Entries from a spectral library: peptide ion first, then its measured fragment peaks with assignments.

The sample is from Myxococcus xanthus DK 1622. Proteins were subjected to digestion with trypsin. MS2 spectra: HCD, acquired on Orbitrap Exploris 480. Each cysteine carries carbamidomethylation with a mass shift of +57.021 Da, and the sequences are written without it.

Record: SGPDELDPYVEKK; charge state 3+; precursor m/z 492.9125
• 252.164;3 y4^2
• 257.197;4 y2-H2O
• 258.146;5 internal-EK
• 261.124;11 internal-PY
• 270.109;7 internal-GPD
• 275.208;22 y2
• 311.137;4
• 338.181;6
• 339.131;5 b4-H2O
• 342.130;19 internal-PDE
• 349.695;7
• 357.142;7 b4
• 357.212;3 internal-VEK
• 358.163;4 internal-DEL
• 360.194;5 internal-PYV
• 373.217;6 y6-H2O^2
• 373.715;3
• 380.194;3
• 382.222;100 y6^2
• 386.242;8 y3-H2O
• 386.709;32
• 399.153;3 internal-GPDE
• 404.251;15 y3
• 427.221;3
• 438.892;4
• 439.736;4 y7^2
• 444.895;46 y11^3
• 455.213;10 internal-PDEL
• 457.156;3
• 463.903;9 y12^3
• 468.172;7 b5-H2O
• 473.192;3 internal-DELD
• 486.184;8 b5
• 486.306;9
• 489.237;8 internal-LDPY
• 496.277;5 y8^2
• 503.320;45 y4
• 524.234;4
• 551.797;4 y9-H2O^2
• 552.214;4
• 560.797;5 y9^2
• 570.241;46 internal-PDELD
• 581.262;4 b6-H2O
• 599.265;6 b6
• 617.328;6 internal-PYVEK
• 618.313;18 y10^2
• 627.260;5
• 635.341;3
• 666.384;23 y5
• 666.839;25 y11^2
• 668.297;3
• 675.361;8
• 695.346;4 y12^2
• 696.275;5 b7-H2O
• 698.386;12
• 714.293;9 b7
• 763.436;59 y6
• 772.415;6
• 830.361;6
• 878.464;15 y7
• 991.556;7 y8
• 1120.594;4 y9
• 1235.605;5 y10
• 1236.624;4
Reliability: secure, 99%

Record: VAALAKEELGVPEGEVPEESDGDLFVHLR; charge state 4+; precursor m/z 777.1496
• 284.124;12 internal-PEG
• 288.203;7 y2
• 324.229;5
• 336.203;5 y5^2
• 356.146;8 internal-PEE
• 367.161;5
• 369.217;7
• 385.173;6
• 392.743;7 y6^2
• 395.156;6
• 413.167;38 internal-PEGE
• 425.262;18 y3
• 478.772;7 y8^2
• 483.302;6
• 484.237;13
• 491.781;5 b10^2
• 494.225;6
• 505.248;5 y13^3
• 512.235;48 internal-PEGEV
• 524.331;15 y4
• 535.783;6
• 536.283;8 y9^2
• 557.293;8
• 558.205;6 internal-PEESD
• 579.798;5 y10^2
• 628.333;7
• 644.321;5 y11^2
• 656.362;23
• 669.657;7
• 669.985;10
• 671.400;18 y5
• 675.659;100 y18^3
• 697.399;5
• 697.892;15
• 727.396;15
• 730.255;8
• 738.325;5
• 741.413;5
• 748.363;5 y13-H2O^2
• 748.860;5 y13-NH3^2
• 757.369;88 y13^2
• 770.752;23
• 784.484;12 y6
• 785.497;5
• 806.902;13 y14^2
• 812.453;14 b8
• 840.488;8
• 899.935;20 y16^2
• 911.519;12
• 925.543;7 b9
• 956.529;17 y8
• 964.450;9 y17^2
• 982.558;55 b10
• 1012.985;71 y18^2
• 1053.646;7
• 1063.619;5 b11-H2O
• 1069.560;18
• 1070.558;35
• 1071.557;42 y9
• 1081.627;60 b11
• 1158.590;12 y10
• 1241.482;11
• 1287.632;8 y11
• 1513.731;51 y13
Reliability: secure, 99%

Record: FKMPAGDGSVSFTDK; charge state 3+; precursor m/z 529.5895
• 262.139;8 y2
• 270.183;3
• 276.135;5
• 276.172;9 b2
• 284.197;15
• 285.643;5
• 288.203;3
• 299.640;5
• 303.203;20
• 335.161;3
• 341.145;7 internal-PAGD
• 355.270;18
• 363.187;12 y3
• 374.179;4 b7^2
• 383.199;3 y7-H2O^2
• 383.268;8
• 387.274;4
• 407.210;7 b3
• 408.723;9
• 414.275;5
• 416.290;4
• 464.248;4
• 472.189;3
• 494.338;4
• 501.340;5
• 504.269;3 b4
• 510.253;11 y4
• 512.321;4
• 523.584;4 precursor-H2O^3
• 523.903;3 precursor-NH3^3
• 579.281;3 y5-H2O
• 589.291;3
• 590.776;5 y12^2
• 592.340;2
• 597.288;48 y5
• 632.326;3 b6
• 671.422;7
• 674.371;3
• 678.374;5
• 687.376;5
• 696.357;17 y6
• 715.420;3
• 719.391;3
• 743.931;3
• 758.454;12
• 773.365;4
• 783.393;4 y7
• 816.436;23
• 828.466;3
• 830.423;4
• 832.445;3
• 840.410;7 y8
• 841.427;4
• 845.484;100
• 873.391;8 b9-H2O
• 874.411;3
• 891.410;6 b9
• 927.482;5
• 928.497;3
• 958.579;4
• 959.575;4
• 961.474;3
• 1012.472;4 y10
• 1045.584;3
Reliability: secure, 99%